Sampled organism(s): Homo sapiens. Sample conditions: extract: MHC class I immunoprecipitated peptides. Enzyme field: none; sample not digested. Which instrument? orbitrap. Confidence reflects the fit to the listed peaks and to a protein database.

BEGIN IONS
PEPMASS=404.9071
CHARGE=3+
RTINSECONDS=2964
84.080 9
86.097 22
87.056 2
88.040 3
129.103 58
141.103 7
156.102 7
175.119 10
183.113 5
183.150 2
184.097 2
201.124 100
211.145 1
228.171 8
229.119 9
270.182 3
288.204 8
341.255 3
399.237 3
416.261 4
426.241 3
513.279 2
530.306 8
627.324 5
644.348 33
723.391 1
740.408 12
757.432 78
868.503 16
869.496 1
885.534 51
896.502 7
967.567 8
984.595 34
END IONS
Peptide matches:
#1 DIVKINNQLR [confident, 99%]
Modifications: none | Molecular formula: C52H93N17O16 | Theoretical neutral mass: 1211.6986 Da | Mass error: +0.7 ppm | Explained intensity: 81% | Bond coverage: 8 of 9 | Protein match: DNA-directed RNA polymerase II subunit RPB1 (POLR2A, P24928) | Species: Homo sapiens | Observed mass: 1211.699 Da | Order not shown by the fragments: D1-I2
Marked peaks:
84.080 imm(K-NH3)
86.097 imm(L/I)
87.056 imm(N)
88.040 a(1)
175.119 y(1)
201.124 a(2)
228.171 int(VK)
229.119 b(2)
288.204 y(2)
341.255 int(IVK)
416.261 y(3)
513.279 y(4)-NH3
530.306 y(4)
627.324 y(5)-NH3
644.348 y(5)
740.408 y(6)-NH3
757.432 y(6)
868.503 y(7)-NH3
885.534 y(7)
967.567 y(8)-NH3
984.595 y(8)